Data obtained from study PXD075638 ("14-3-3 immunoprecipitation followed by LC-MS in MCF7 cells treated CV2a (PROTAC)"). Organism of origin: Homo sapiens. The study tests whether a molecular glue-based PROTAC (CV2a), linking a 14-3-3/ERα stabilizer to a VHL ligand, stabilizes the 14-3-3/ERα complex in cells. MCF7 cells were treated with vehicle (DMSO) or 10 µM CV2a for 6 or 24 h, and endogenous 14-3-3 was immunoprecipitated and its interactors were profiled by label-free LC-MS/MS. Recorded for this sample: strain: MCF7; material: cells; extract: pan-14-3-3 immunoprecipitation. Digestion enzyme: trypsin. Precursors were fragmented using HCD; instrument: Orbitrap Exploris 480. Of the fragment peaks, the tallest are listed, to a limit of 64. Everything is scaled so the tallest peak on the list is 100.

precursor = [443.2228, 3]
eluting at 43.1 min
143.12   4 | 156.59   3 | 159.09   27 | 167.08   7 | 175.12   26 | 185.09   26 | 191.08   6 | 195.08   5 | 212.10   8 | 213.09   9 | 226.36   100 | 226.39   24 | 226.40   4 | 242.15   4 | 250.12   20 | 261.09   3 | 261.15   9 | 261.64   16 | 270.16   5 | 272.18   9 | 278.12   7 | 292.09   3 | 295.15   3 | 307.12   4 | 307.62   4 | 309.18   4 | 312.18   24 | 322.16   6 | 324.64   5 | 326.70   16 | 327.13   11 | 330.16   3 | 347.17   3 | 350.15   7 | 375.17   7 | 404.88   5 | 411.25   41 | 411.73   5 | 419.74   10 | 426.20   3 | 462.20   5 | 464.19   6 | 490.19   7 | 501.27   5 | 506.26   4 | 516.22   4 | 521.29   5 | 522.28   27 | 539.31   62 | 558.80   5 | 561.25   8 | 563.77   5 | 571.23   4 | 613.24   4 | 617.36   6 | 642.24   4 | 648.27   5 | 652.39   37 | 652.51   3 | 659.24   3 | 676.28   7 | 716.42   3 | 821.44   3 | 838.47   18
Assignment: DPNYWIQVHR (99%)
Mass error: -0.3 ppm | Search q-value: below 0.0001 | Measured neutral mass: 1326.647 Da
Fragment assignments: 156.59 -> y2++, 159.09 -> W immonium, 175.12 -> y1, 185.09 -> a2, 195.08 -> b2-H2O, 212.10 -> int. PN, 213.09 -> b2, 242.15 -> int. IQ, 250.12 -> int. NY-CO, 261.64 -> y4-NH3++, 270.16 -> y4++, 278.12 -> int. NY, 295.15 -> y2-NH3, 312.18 -> y2, 322.16 -> int. YW-CO, 326.70 -> y5++, 327.13 -> b3, 350.15 -> int. YW, 375.17 -> int. PNY, 404.88 -> y9+++, 411.25 -> y3, 419.74 -> y6++, 462.20 -> a4, 464.19 -> int. NYW, 490.19 -> b4, 501.27 -> y7++, 521.29 -> y4-H2O, 522.28 -> y4-NH3, 539.31 -> y4, 561.25 -> int. PNYW, 648.27 -> a5, 652.39 -> y5, 659.24 -> b5-NH3, 676.28 -> b5, 821.44 -> y6-NH3, 838.47 -> y6